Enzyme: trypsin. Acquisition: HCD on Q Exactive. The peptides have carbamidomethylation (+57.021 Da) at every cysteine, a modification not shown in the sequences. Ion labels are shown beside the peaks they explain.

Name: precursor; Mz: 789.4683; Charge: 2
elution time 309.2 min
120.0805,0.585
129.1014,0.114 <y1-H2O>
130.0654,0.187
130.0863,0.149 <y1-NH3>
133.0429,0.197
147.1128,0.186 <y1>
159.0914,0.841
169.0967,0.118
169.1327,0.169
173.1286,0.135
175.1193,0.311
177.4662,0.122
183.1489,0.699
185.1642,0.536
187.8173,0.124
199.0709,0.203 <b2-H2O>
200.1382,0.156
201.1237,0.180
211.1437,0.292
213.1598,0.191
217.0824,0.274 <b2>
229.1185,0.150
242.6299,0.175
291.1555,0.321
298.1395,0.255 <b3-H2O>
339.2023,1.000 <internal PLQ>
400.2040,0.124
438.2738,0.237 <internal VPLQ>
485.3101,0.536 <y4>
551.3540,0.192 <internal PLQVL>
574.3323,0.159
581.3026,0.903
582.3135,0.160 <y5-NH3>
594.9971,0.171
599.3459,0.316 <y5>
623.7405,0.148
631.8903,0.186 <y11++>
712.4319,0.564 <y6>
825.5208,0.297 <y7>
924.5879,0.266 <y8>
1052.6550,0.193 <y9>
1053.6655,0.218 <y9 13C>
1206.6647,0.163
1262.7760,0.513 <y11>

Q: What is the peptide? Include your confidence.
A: DTVPLQVLINPQLK (prob. 99%)